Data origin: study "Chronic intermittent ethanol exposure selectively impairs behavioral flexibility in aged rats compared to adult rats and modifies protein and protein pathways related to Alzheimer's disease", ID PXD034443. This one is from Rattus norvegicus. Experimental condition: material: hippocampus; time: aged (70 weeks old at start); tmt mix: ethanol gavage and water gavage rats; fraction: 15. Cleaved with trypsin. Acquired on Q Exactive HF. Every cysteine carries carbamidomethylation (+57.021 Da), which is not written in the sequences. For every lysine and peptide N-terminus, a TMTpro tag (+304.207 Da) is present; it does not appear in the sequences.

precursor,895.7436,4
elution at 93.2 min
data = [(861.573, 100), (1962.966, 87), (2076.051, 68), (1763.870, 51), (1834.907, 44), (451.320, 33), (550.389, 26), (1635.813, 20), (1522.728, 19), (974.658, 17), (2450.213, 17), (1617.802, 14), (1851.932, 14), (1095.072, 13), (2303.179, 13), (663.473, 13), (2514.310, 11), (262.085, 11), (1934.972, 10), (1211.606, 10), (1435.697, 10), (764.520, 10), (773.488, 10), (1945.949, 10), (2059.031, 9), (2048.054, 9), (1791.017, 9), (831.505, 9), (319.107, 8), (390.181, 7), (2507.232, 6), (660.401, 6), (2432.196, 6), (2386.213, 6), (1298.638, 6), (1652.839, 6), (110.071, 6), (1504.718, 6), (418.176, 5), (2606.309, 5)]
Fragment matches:
110.071 immonium H
262.085 internal NM(ox)
319.107 internal NM(ox)G
418.176 internal NM(ox)GV
451.320 y(1)
550.389 y(2)
660.401 b(4)
663.473 y(3)
764.520 y(4)
773.488 b(5)
861.573 y(5)
974.658 y(6)
1095.072 b(17)^2
1211.606 b(8)
1298.638 b(9)
1435.697 b(10)
1504.718 b(11)-18
1522.728 b(11)
1617.802 b(12)-18
1635.813 b(12)
1763.870 b(13)
1834.907 b(14)
1934.972 a(15)
1945.949 b(15)-17
1962.966 b(15)
2048.054 a(16)
2059.031 b(16)-17
2076.051 b(16)
2303.179 b(18)
2386.213 b(19)-64
2432.196 b(19)-18
2450.213 b(19)
2507.232 b(20)
2606.309 b(21)
Peptide: ALGNICYDSHSLQAQLINM(ox)GVIPTLVK
Probability correct: 99%
Runners-up: nothing close
Modified residues: oxidation on M19
Monoisotopic mass: 3578.9450 Da
Precursor error: +0.1 ppm
Share of listed intensity explained: 93%
Bonds covered: 21 of 26
Protein: Rap1 GTPase-GDP dissociation stimulator 1 (Rap1gds1, F1M7Y3)
Observed mass: 3578.945 Da
Order not fixed by the main ion series: A1-N4, C6-D8